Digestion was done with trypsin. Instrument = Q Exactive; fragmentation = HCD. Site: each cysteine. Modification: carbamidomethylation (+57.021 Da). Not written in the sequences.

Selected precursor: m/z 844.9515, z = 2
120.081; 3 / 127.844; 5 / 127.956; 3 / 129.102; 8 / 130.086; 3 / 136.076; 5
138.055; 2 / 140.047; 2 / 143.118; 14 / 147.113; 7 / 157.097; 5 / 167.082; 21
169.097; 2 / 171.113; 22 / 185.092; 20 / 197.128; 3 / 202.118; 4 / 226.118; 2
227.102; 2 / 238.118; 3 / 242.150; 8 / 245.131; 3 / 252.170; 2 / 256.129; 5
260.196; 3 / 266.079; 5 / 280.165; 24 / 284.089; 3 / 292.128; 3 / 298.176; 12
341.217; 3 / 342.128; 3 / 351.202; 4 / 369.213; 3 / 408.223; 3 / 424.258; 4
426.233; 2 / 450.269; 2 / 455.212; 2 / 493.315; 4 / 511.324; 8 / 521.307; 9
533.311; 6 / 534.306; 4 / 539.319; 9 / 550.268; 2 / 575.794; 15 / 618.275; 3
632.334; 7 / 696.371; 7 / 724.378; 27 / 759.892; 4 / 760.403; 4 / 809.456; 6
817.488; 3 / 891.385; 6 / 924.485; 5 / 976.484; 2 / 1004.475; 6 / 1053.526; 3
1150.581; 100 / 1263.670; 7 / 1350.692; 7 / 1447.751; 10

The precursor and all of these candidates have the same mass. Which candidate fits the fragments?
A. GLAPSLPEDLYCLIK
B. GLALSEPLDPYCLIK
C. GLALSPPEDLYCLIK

Select A (GLAPSLPEDLYCLIK). Ion types: b and y; matched: 19 for A, 9 for B and 15 for C.

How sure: confident
What each peak is: {"y1": 147.113, "y2": 260.196, "y4": 533.311, "y5": 696.371, "y6": 809.456, "y7": 924.485, "y8": 1053.526, "y9": 1150.581, "y9++": 575.794, "y10": 1263.670, "y10++": 632.334, "y11": 1350.692, "y12": 1447.751, "y12++": 724.378, "y13++": 759.892, "b2": 171.113, "b3": 242.150, "b5": 426.233, "b6": 539.319, "y1-H2O": 129.102, "y1-NH3": 130.086, "b5-H2O": 408.223, "b6-H2O": 521.307, "a2": 143.118, "a6": 511.324, "internal-PS-CO": 157.097, "internal-PS-H2O": 167.082, "internal-AP": 169.097, "internal-PS": 185.092, "internal-PE": 227.102, "internal-APS-H2O": 238.118, "internal-APS": 256.129, "internal-PSL-H2O": 280.165, "internal-PSL": 298.176, "internal-PED": 342.128, "internal-LAPS": 369.213, "internal-LPED": 455.212, "internal-LYCL": 550.268, "internal-PEDLY": 618.275, "imm Y": 136.076}